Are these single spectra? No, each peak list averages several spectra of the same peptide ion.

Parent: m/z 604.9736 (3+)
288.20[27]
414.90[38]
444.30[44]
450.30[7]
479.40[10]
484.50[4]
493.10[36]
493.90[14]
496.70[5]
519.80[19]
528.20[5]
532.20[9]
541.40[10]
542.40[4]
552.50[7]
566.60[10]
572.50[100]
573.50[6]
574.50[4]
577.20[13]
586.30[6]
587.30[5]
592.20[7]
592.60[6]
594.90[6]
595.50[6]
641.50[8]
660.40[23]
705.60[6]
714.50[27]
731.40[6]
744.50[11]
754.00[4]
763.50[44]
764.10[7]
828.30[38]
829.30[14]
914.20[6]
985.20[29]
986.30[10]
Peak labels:
288.20,y2
660.40,y6
731.40,y7
828.30,y8
414.90,y8 2+
985.20,b8
493.10,b8 2+
577.20,b10 2+
763.50,b14 2+
829.30,y8 isotope
986.30,b8 isotope
ID: VCRYNYEGPAALTSLR
Estimated probability: 0.90
Mods: none
Formula: C79H125N23O24S
Calculated monoisotopic mass: 1811.8989 Da
Bond coverage: 4 of 15
Residues whose order the peaks leave open: V1-G8, A11-S14, L15-R16

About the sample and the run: Species of origin: Rattus norvegicus. Fragmentation was carried out by CID. The fragment scans are low resolution (about ±0.5 m/z).